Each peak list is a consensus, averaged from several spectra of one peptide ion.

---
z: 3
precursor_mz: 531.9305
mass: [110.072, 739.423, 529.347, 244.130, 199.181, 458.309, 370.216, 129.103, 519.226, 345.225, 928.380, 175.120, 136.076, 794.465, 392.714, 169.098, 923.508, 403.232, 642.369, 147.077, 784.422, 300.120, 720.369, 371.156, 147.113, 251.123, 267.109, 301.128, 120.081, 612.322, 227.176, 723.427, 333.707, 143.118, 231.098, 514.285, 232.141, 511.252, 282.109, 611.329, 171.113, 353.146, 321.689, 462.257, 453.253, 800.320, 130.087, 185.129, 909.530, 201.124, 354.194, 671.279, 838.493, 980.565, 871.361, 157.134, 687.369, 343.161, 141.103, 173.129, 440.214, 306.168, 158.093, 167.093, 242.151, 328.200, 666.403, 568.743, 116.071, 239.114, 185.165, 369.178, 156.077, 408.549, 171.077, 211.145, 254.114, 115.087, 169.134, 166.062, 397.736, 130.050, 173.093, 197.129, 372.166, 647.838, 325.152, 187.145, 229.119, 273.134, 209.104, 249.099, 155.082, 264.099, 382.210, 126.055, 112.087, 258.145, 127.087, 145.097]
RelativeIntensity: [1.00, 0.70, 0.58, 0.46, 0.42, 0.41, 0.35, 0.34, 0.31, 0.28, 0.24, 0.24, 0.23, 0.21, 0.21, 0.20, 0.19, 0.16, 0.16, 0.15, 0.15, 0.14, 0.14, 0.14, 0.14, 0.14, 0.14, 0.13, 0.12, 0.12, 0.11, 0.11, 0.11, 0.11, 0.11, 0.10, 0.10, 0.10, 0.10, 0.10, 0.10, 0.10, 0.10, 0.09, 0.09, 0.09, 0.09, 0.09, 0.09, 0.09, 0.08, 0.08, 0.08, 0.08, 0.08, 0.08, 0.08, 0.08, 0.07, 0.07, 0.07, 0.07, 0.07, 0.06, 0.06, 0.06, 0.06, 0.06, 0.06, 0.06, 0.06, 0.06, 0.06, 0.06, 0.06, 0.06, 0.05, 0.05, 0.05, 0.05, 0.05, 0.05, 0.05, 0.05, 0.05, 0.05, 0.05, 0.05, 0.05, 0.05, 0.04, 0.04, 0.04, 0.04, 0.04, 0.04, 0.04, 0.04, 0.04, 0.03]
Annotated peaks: 110.072: imm. H, 112.087: imm. R-NH3, 136.076: imm. Y, 158.093: y1-NH3, 171.077: a2, 175.120: y1, 232.141: y2, 282.109: b3-H2O, 300.120: b3, 328.200: y3-NH3, 333.707: y6 2+, 343.161: a4, 345.225: y3, 353.146: b4-H2O, 371.156: b4, 372.166: AYH internal, 397.736: y8 2+, 453.253: y9-H2O 2+, 458.309: y4, 462.257: y9 2+, 529.347: y5, 568.743: b11 2+, 612.322: y11 2+, 647.838: y12 2+, 666.403: y6, 671.279: b6, 723.427: y7, 794.465: y8, 800.320: b7, 871.361: b8, 923.508: y9, 928.380: b9
Sequence: E[Glu->pyro-Glu]STAYHEAGHAIIGR [secure]
Calculated mass: 1592.7696 Da
Explained intensity: 41%
From protein: ATP-dependent zinc metalloprotease FtsH (ftsH, P0AAI3)
Residues whose order the peaks leave open: E1-T3, Y5-H6

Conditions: Organism(s): Escherichia coli. MS/MS fragmentation: HCD.